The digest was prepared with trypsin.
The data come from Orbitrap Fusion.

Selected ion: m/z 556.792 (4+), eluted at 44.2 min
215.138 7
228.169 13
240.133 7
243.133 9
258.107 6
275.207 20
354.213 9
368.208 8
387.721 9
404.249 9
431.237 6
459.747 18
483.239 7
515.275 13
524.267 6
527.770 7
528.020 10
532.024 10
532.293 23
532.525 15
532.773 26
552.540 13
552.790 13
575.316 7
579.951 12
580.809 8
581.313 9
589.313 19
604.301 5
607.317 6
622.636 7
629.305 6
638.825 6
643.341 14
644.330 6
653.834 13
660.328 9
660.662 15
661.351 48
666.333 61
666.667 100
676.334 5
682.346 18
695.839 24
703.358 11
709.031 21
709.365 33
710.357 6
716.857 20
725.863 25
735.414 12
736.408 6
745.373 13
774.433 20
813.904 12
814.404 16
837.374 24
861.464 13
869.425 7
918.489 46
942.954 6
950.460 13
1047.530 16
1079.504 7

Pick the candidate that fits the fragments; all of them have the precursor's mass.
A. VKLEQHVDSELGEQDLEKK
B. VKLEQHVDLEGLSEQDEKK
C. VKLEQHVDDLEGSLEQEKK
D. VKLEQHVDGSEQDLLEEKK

VKLEQHVDDLEGSLEQEKK, listed as C.

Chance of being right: 99%
Fragment ions:
y2 275.21
y3 404.25
y5 661.35
y6 774.43
y6^2 387.72
y7 861.46
y7^2 431.24
y8 918.49
y8^2 459.75
y9 1047.53
y9^2 524.27
y10^2 580.81
y12^2 695.84
y13^2 745.37
y14^2 813.90
y17^3 666.33
y18^3 709.03
y18^4 532.02
b2 228.17
b6 735.41
b6^2 368.21
b9^2 532.77
b10^2 589.31
b11^2 653.83
b12^2 682.35
b13^2 725.86
y5-H2O 643.34
y5-NH3 644.33
y15-NH3^2 869.43
b13-H2O^2 716.86
parent-NH3^4 552.54
int(LE-CO) 215.14
int(LE) 243.13
int(EQ) 258.11
parent-NH3^4 13C 552.79
y10^2 13C 581.31
y17^3 13C 666.67
y18^3 13C 709.37
y14^2 13C 814.40